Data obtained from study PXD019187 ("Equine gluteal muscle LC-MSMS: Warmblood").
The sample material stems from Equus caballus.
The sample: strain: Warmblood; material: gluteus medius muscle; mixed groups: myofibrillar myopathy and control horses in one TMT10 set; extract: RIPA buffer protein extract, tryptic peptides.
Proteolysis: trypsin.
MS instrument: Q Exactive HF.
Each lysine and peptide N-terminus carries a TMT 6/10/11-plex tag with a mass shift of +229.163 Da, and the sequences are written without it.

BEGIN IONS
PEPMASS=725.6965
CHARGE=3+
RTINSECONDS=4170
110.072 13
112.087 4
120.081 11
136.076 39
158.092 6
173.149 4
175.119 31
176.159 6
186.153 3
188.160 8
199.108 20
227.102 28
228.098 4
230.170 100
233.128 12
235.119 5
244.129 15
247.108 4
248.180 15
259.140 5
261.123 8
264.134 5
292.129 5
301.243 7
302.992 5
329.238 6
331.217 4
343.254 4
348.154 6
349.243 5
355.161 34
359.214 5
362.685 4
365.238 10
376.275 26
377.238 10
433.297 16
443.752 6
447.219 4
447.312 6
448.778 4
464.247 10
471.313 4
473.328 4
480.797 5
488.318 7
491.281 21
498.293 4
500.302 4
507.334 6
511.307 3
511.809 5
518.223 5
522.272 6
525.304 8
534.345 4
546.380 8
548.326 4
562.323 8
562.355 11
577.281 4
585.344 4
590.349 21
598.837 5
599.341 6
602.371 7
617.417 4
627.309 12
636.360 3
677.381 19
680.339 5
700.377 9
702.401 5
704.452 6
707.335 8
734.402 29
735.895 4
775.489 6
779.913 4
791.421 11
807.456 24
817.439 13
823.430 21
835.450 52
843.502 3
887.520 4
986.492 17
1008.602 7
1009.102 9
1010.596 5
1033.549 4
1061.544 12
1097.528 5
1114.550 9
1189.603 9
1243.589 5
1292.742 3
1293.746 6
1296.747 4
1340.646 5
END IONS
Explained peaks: 175.119 is y1, 464.247 is y4, 627.309 is y5, 362.685 is y6^2+, 823.430 is y7, 986.492 is y8, 1114.550 is y9, 1243.589 is y10, 1340.646 is y11, 377.238 is b1, 491.281 is b2, 590.349 is b3, 677.381 is b4, 734.402 is b5, 835.450 is b6, 1061.544 is b8, 1189.603 is b9, 158.092 is y1-NH3, 259.140 is y2-NH3, 447.219 is y4-NH3, 707.335 is y6-NH3, 1097.528 is y9-NH3, 817.439 is b6-H2O, 349.243 is a1, 562.355 is a3, 807.456 is a6, 1033.549 is a8, 244.129 is VSG internal, 348.154 is PYS internal, 355.161 is PEQ internal, 518.223 is PEQY internal, 112.087 is Imm-R-NH3, 120.081 is Imm-F, 136.076 is Imm-Y, 230.170 is cleaved tag
Leading candidate: FNVSGTPEQYVPYSTTR
Match probability: 99%
Modified residues: only the fixed ones; Elemental formula: C95[13C]4H148N23[15N]O31; Matched intensity: 57%; Backbone bonds with an ion: 14 of 16; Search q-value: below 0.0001; Protein match: NADH dehydrogenase [ubiquinone] 1 alpha subcomplex subunit 12 (NDUFA12, F6UTA5); Protein positions: 115-131; Neutral mass: 2174.068 Da; Residues whose order the peaks leave open: S14-T16